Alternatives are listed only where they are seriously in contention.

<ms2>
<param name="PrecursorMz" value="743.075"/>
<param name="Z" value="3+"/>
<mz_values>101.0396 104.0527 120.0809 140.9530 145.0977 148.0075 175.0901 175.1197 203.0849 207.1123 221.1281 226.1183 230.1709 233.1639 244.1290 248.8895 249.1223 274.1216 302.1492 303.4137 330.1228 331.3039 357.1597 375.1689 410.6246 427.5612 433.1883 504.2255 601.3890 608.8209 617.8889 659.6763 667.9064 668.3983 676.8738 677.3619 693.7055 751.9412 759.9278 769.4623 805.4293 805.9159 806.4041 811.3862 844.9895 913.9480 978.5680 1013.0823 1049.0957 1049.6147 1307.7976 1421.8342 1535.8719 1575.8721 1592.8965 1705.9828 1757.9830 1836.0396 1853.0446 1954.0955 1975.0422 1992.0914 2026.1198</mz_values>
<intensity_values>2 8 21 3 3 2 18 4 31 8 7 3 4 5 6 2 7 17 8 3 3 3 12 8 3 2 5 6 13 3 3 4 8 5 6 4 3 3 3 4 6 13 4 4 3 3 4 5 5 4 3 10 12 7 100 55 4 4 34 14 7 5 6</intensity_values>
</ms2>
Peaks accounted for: y1 (175.1197), y9^2 (667.9064), y10 (1421.8342), y11 (1535.8719), y12 (1592.8965), y13 (1705.9828), y14 (1853.0446), y15 (1954.0955), y16^2 (1013.0823), b2 (203.0849), b3 (274.1216), b4 (375.1689), y11-NH3^2 (759.9278), y12-NH3 (1575.8721), y13-NH3^2 (844.9895), y14-NH3 (1836.0396), b4-H2O (357.1597), b5-H2O (504.2255), a2 (175.0901), internal TF-CO (221.1281), internal AAT-H2O (226.1183), internal AAT (244.1290), internal TF (249.1223), imm(M) (104.0527), imm(F) (120.0809), tag ion (230.1709)
Peptide: MAATFIGNSTAIQELFK(+229.16)R [secure, 99%]
Mods: a TMT 6/10/11-plex tag on K17; Elemental formula: C97[13C]4H164N25[15N]O28S; Monoisotopic mass: 2226.2034 Da; Source protein: Tubulin beta-4A chain (Tubb4a, Q9D6F9); Location: 363-380; Observed mass: 2226.203 Da

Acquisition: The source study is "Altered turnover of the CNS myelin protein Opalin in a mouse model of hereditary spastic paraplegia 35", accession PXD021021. The sample was sourced from Mus musculus. Sample details: material: brain myelin; mixed conditions: wild type and FA2H knockout at 6, 13 and 17 months. enzyme=trypsin. Data acquired on LTQ Orbitrap Velos. Fragments with a clear isotope pattern were recalculated as singly charged ions.